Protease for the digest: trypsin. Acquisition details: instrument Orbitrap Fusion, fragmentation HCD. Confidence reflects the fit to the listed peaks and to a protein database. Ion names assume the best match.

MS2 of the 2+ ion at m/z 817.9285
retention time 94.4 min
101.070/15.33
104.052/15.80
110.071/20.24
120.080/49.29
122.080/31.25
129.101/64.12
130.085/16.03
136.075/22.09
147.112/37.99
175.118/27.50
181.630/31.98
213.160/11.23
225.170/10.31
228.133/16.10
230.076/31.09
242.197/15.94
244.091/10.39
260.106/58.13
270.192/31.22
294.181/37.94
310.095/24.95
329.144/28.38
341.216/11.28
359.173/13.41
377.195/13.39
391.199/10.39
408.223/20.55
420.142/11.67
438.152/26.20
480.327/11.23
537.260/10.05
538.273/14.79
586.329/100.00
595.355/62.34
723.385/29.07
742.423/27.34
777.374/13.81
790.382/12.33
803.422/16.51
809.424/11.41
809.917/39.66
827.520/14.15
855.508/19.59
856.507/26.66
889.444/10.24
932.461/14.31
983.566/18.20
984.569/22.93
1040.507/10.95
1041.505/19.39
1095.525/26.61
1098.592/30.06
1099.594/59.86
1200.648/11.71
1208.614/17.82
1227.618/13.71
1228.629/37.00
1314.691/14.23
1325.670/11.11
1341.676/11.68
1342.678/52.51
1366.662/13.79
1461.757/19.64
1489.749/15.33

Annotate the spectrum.
101.070 -> imm Q | 120.080 -> imm F | 129.101 -> y1-H2O | 130.085 -> y1-NH3 | 147.112 -> y1 | 242.197 -> a2 | 270.192 -> b2 | 294.181 -> y2 | 391.199 -> y3-NH3 | 408.223 -> y3 | 480.327 -> b4 | 537.260 -> y4 | 595.355 -> b5 | 742.423 -> b6 | 855.508 -> b7 | 983.566 -> b8 | 1040.507 -> y8 | 1098.592 -> b9 | 1341.676 -> b11

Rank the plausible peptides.
RIPLDFLQDENFK (prob. 99%)

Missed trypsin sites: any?
1: after R1.